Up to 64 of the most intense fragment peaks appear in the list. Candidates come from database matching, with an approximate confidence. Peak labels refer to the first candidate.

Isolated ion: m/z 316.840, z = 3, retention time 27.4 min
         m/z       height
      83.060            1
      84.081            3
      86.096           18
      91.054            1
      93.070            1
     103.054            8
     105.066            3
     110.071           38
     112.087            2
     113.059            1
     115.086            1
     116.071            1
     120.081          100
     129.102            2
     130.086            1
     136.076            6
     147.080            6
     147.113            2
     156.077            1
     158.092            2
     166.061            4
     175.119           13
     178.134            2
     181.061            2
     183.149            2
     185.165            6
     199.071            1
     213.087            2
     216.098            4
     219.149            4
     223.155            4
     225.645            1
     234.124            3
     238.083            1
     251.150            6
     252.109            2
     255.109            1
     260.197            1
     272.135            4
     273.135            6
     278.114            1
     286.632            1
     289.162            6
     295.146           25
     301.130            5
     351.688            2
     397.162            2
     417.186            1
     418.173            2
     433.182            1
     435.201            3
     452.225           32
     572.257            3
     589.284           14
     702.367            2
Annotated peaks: 175.119 -> y1 +R; 289.162 -> y2 +N; 452.225 -> y3 +Y; 589.284 -> y4 +H; 295.146 -> y4^2+; 702.367 -> y5 +L; 351.688 -> y5^2+; 158.092 -> y1-NH3; 272.135 -> y2-NH3; 435.201 -> y3-NH3; 572.257 -> y4-NH3; 286.632 -> y4-NH3^2+; 219.149 -> a2; 223.155 -> internal LH-CO; 251.150 -> internal LH; 273.135 -> internal HY-CO; 278.114 -> internal YN; 301.130 -> internal HY; 86.096 -> L/I immonium; 110.071 -> H immonium; 112.087 -> R-NH3 immonium; 120.081 -> F immonium; 136.076 -> Y immonium
First choice: FVLHYNR, 0.99
Calculated monoisotopic mass: 947.4977 Da
Intensity explained: 80%
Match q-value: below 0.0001
Protein's organism: Toxoplasma gondii
Observed mass: 947.498 Da

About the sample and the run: Taxon: Toxoplasma gondii ME49. Conditions of this sample: strain: ME49; extract: in-gel tryptic digest. Digestion protease: trypsin. The experiment used Orbitrap Eclipse as its mass spectrometer.